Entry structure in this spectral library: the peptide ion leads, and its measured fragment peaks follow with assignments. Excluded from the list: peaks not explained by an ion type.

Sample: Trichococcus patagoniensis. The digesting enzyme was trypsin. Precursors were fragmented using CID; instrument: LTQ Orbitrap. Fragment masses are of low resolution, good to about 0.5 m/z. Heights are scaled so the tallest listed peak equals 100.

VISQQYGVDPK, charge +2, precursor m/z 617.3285
225.92  8 <y2-H2O>
244.27  21 <y2>
359.22  17 <y3>
458.63  9 <y8-H2O++>
511.08  39 <y9++>
607.92  23 <parent-H2O++>
678.32  12 <y6>
719.08  14 <b6>
806.16  23 <y7>
857.33  7 <b8-H2O>
858.29  8 <b8-NH3>
875.19  16 <b8>
972.22  8 <b9-H2O>
990.27  91 <b9>
1003.29  4 <y9-H2O>
1021.30  100 <y9>
How sure: 99%

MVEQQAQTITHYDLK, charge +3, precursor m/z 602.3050
260.15  4 <y2>
687.16  3 <b6>
723.34  15 <y12++>
773.31  26 <b13++>
776.40  6 <y6>
787.87  100 <y13++>
837.26  30 <y14++>
How sure: 99%

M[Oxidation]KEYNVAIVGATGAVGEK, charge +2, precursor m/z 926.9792
432.04  7 <y4>
560.14  5 <y6>
568.00  10 <b4>
665.03  5 <b5-NH3>
682.13  5 <b5>
732.31  14 <y8>
753.33  6 <a6>
763.37  10 <b6-H2O>
781.24  38 <b6>
789.38  83 <y9>
852.07  28 <b7>
888.39  82 <y10>
917.93  6 <parent-H2O++>
948.36  9 <b8-NH3>
965.38  59 <b8>
983.48  9 <y11-H2O>
1001.44  45 <y11>
1047.30  7 <b9-NH3>
1064.26  77 <b9>
1072.51  100 <y12>
1073.58  6 <y12 isotope>
1171.59  19 <y13>
1192.26  12 <b11>
1285.51  32 <y14>
1286.32  5 <y14 isotope>
1293.54  15 <b12>
1421.55  8 <b14>
1448.39  49 <y15>
1449.47  9 <y15 isotope>
1520.47  20 <b15>
1521.64  4 <b15 isotope>
1577.45  38 <b16 or y16>
How sure: 99%

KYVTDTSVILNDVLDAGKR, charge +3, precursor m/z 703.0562
379.72  6 <y7++>
431.35  13 <y4>
492.14  5 <b4>
504.23  6 <b9++>
546.09  13 <y5>
546.91  4 <y5 isotope>
550.85  9 <y10++>
675.08  10 <b12++>
750.97  18 <y14++>
858.79  32 <y16++>
894.07  21 <b17-H2O++ or b8>
908.33  46 <y17++>
987.59  20 <y9>
989.87  100 <y18++>
1007.28  21 <b9>
1100.53  9 <y10>
1349.43  5 <b12>
How sure: 99%